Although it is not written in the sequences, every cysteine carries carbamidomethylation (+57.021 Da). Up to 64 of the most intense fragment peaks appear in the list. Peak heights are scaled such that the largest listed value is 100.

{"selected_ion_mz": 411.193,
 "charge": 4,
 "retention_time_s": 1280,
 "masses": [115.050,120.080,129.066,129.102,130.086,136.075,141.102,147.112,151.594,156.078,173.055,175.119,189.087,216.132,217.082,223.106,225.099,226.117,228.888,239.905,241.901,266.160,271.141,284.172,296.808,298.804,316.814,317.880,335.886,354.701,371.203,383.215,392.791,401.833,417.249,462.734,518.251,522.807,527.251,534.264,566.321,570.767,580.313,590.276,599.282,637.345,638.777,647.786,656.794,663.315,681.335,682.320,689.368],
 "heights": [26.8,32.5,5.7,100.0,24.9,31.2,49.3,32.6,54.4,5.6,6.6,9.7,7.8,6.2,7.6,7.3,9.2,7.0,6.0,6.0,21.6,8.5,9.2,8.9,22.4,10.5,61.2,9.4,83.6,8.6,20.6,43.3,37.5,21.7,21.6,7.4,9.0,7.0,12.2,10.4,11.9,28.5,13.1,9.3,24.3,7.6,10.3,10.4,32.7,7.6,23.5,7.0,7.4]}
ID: SK[+114.0429]DGSEDKFYSHK (confident)
Elemental formula: C70H104N20O26
Matched intensity: 41%
Protein: Phosphatidylinositol 3,4,5-trisphosphate 5-phosphatase 1 (Inpp5d, Q9ES52)
Species: Mus musculus
Measured neutral mass: 1640.743 Da
Order taken from the database: S1-K2, D7-K8
Assigned peaks: 120.080 [imm(F)] | 129.102 [y1-H2O] | 130.086 [y1-NH3] | 136.075 [imm(Y)] | 147.112 [y1] | 223.106 [b3^2] | 266.160 [y2-H2O] | 284.172 [y2] | 371.203 [y3] | 462.734 [y7^2] | 518.251 [y8-H2O^2] | 527.251 [y8^2] | 534.264 [y4] | 570.767 [y9^2] | 590.276 [y10-H2O^2] | 599.282 [y10^2] | 647.786 [y11-H2O^2] | 656.794 [y11^2] | 681.335 [y5]

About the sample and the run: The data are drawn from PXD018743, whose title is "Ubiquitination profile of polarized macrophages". This one is from Mus musculus. Sample details: material: macrophages; treatment: interleukin-4; extract: K-ε-GG ubiquitin remnant peptide enrichment. For digestion, trypsin was used. Spectra were recorded on Q Exactive using HCD fragmentation.